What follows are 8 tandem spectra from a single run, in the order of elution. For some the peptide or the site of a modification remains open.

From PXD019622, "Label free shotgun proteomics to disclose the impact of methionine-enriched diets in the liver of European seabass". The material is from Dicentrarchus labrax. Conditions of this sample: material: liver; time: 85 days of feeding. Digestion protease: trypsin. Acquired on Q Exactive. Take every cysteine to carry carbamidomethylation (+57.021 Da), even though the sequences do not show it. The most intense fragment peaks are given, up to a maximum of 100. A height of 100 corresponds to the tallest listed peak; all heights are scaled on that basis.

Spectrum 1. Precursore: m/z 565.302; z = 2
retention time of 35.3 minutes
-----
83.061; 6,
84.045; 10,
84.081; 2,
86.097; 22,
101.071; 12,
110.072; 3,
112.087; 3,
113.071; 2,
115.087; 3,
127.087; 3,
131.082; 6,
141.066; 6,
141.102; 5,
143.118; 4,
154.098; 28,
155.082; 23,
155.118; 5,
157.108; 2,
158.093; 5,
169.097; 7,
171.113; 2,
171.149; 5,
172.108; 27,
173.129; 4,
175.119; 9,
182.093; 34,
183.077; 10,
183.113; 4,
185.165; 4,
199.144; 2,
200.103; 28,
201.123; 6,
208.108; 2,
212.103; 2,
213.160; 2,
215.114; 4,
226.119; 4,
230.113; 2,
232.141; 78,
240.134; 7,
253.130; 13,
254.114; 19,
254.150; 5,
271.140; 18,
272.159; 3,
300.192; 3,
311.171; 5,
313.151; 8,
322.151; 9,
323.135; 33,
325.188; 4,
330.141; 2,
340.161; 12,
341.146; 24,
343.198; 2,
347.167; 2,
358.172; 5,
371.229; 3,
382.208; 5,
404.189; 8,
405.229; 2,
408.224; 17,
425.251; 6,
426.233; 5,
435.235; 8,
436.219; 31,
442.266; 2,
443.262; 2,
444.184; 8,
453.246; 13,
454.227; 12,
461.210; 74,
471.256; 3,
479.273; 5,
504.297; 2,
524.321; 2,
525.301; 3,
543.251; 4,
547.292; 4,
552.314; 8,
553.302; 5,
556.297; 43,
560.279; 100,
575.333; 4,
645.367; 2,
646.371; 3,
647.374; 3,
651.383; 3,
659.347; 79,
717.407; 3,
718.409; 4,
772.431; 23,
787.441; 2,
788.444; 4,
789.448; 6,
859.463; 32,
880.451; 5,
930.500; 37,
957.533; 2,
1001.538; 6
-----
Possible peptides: no peptide assigned

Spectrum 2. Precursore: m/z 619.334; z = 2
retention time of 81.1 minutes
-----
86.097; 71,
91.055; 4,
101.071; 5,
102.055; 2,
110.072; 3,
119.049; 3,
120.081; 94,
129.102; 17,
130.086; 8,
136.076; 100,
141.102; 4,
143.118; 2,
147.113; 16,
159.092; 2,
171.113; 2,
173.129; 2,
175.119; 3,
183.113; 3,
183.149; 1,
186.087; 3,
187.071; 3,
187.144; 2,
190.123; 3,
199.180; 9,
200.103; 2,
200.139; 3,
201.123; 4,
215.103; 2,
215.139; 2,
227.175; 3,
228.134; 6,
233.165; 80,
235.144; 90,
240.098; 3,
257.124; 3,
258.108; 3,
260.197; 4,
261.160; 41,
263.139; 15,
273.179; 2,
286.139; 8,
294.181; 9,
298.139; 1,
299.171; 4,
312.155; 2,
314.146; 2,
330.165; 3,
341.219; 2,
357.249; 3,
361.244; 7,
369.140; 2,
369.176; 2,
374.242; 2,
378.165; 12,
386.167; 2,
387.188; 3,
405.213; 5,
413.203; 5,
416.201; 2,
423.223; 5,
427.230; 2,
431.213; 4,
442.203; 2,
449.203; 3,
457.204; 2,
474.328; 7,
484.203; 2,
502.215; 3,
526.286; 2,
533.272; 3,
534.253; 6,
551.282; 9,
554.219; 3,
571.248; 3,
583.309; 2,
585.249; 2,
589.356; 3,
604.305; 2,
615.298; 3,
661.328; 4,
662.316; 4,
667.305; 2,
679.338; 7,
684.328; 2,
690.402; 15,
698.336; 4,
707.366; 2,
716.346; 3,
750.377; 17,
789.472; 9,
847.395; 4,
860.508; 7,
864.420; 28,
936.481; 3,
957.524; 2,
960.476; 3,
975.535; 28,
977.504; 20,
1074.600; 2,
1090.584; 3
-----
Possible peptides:
* YVDAVTDLTIK	probable
Molecular formula: C56H92N12O19
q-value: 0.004
Assigned peaks: [(147.113, "y1"), (260.197, "y2"), (361.244, "y3"), (474.328, "y4"), (589.356, "y5"), (690.402, "y6"), (789.472, "y7"), (860.508, "y8"), (975.535, "y9"), (1074.600, "y10"), (263.139, "b2"), (378.165, "b3"), (449.203, "b4"), (129.102, "y1-H2O"), (130.086, "y1-NH3"), (957.524, "y9-H2O"), (235.144, "a2"), (143.118, "internal-AV-CO"), (171.113, "internal-AV"), (173.129, "internal-VT-CO"), (183.113, "internal-VT-H2O"), (187.071, "internal-DA"), (187.144, "internal-LT-CO"), (201.123, "internal-VT"), (215.103, "internal-VD"), (215.139, "internal-LT"), (286.139, "internal-VDA"), (312.155, "internal-TDL-H2O"), (330.165, "internal-TDL"), (387.188, "internal-DAVT"), (431.213, "internal-TDLT"), (86.097, "Imm-L/I"), (136.076, "Imm-Y")]
Likely also present: FLLNAQQEFK [z=2] - b2 261.160, y2 294.181, b3 374.242, y3 423.223, y4 551.282, y5 679.338, y6 750.377, y7 864.420, y8 977.504, y9 1090.584

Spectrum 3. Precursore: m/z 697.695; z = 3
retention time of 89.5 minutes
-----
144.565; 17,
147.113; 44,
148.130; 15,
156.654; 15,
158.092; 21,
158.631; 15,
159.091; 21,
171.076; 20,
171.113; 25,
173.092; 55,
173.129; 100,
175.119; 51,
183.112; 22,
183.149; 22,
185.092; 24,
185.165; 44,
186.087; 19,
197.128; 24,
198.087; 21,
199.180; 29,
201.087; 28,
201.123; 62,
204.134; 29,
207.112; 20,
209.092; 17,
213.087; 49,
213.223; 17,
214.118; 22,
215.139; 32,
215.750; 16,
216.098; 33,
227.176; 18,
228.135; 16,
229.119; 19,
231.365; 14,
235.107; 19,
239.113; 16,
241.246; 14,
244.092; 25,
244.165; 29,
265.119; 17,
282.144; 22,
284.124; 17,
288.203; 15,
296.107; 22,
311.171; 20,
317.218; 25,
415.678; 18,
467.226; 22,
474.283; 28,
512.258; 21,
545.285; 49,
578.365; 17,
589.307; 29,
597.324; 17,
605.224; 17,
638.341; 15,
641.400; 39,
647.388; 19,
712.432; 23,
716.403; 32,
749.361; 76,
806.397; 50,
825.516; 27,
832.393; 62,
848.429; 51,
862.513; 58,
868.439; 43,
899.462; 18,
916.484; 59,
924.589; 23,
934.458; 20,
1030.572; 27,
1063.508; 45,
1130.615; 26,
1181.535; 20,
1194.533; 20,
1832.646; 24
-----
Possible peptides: not identified

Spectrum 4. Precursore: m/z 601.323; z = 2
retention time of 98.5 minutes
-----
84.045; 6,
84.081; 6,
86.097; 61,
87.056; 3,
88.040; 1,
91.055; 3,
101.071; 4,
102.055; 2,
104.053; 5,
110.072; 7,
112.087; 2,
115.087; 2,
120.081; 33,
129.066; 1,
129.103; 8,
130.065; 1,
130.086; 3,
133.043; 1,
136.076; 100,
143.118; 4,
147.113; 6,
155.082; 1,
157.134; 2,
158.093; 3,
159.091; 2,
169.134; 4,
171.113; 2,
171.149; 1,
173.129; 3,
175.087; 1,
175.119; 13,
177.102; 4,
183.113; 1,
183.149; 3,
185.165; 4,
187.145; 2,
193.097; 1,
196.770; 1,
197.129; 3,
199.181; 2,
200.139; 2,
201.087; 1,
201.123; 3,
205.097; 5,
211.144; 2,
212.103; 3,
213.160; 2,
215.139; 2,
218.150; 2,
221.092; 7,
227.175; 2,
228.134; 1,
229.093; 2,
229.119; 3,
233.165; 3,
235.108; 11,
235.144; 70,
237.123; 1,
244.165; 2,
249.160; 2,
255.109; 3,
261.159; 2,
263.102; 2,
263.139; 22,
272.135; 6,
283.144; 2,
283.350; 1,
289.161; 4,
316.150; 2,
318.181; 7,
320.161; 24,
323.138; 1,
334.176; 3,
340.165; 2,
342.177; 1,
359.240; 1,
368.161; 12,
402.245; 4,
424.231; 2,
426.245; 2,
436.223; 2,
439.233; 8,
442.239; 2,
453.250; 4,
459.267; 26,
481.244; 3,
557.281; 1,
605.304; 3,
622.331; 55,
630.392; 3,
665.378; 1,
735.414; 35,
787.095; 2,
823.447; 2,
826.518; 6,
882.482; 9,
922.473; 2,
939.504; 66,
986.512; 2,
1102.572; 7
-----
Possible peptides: no confident match

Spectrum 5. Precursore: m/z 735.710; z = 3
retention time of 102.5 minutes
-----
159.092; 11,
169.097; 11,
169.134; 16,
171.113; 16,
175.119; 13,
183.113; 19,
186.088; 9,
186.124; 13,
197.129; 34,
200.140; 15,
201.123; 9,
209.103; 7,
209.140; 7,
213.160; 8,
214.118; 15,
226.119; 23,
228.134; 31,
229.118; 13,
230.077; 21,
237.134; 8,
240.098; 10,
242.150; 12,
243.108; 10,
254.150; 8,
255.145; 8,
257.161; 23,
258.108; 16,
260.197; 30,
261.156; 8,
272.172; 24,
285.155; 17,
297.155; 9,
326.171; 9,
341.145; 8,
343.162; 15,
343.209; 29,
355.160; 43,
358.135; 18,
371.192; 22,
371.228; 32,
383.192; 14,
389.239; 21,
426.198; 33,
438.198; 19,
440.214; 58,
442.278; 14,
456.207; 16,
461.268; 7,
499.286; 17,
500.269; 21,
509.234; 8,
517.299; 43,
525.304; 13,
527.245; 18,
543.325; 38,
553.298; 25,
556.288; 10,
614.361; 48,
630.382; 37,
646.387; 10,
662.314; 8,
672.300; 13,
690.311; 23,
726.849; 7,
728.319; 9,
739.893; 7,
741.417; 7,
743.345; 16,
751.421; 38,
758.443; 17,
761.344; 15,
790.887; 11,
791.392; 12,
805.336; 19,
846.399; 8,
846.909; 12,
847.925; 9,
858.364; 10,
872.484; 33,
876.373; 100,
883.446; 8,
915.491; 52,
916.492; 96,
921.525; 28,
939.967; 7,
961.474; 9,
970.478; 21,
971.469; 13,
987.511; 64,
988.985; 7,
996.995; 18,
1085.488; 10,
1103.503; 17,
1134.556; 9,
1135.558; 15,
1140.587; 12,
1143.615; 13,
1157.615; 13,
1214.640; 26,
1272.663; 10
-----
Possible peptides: no confident match

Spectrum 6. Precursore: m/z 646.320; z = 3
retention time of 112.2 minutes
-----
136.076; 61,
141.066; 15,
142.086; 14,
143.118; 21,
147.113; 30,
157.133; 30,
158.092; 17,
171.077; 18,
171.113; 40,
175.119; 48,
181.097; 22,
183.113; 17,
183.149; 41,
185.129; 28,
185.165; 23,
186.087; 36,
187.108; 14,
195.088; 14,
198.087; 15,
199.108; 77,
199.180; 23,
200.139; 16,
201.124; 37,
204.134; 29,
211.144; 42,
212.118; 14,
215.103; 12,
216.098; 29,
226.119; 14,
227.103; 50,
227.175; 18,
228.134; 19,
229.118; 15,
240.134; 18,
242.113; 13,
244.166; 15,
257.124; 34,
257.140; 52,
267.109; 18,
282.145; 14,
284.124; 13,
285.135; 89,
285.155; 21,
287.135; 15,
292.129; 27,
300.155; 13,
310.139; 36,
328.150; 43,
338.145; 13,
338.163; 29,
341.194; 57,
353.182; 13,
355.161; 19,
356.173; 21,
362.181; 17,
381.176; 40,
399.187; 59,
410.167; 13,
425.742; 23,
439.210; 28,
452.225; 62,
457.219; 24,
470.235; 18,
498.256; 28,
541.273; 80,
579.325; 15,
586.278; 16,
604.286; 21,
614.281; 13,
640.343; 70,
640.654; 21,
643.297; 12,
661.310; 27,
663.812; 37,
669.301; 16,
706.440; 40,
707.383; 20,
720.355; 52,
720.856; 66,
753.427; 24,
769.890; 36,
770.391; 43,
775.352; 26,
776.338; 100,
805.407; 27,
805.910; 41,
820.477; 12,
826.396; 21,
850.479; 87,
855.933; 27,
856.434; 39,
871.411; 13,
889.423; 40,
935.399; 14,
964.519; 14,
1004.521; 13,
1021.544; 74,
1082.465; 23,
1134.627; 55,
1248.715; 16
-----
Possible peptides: unidentified
Part of the spectrum fits: HFATFGNLSTNAAILGNPLVAEHGK [z=4] - y1 147.113, y2 204.134, b2 285.135, y3 341.194, b3 356.173, b4 457.219, y4 470.235, y5 541.273, b5 604.286, y6 640.343, b6 661.310, y7 753.427, b7 775.352, y8 850.479, y9 964.519, y10 1021.544, y11 1134.627

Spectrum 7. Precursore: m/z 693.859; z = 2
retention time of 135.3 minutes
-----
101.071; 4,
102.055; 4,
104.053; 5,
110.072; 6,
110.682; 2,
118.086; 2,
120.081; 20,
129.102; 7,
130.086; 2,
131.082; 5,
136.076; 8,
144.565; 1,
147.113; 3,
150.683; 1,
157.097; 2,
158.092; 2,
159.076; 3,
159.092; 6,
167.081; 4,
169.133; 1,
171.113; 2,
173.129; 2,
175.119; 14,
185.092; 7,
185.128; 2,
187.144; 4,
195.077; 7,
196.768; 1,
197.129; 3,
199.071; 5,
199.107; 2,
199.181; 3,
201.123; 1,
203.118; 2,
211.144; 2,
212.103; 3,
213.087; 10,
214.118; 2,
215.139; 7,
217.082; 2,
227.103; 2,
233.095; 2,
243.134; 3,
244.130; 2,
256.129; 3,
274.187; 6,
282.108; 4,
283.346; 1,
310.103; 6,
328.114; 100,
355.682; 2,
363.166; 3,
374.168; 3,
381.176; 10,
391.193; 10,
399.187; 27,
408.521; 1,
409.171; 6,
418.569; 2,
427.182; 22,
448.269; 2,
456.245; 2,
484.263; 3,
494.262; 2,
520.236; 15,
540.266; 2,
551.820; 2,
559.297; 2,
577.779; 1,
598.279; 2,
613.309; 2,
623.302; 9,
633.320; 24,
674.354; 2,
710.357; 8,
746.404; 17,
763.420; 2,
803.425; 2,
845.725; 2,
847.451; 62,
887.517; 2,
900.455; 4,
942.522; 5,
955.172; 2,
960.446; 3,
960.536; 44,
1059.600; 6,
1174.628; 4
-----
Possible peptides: no confident match

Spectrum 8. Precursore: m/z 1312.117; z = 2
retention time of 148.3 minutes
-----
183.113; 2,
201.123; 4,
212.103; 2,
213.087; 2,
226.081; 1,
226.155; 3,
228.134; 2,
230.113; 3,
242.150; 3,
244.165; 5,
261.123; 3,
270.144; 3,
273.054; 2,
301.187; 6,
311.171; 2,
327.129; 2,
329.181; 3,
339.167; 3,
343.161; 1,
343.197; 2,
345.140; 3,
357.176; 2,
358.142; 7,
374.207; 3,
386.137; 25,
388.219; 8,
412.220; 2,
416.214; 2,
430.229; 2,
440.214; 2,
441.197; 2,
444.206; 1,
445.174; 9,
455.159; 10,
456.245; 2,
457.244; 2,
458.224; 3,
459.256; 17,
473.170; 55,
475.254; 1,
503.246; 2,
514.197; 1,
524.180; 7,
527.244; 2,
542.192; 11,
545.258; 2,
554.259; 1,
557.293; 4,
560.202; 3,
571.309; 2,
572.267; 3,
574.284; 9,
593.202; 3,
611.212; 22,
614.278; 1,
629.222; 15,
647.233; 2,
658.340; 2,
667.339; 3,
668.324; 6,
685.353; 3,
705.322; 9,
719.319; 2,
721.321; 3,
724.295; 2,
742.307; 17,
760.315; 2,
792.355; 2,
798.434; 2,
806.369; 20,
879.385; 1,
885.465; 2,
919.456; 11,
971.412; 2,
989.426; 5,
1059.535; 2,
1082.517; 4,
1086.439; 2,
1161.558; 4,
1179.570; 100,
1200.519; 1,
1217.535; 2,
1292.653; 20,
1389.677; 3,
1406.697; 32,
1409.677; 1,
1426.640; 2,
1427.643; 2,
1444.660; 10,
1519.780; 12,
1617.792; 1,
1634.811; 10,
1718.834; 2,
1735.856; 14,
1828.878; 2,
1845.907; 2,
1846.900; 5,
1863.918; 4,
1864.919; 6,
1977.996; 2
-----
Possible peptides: no confident match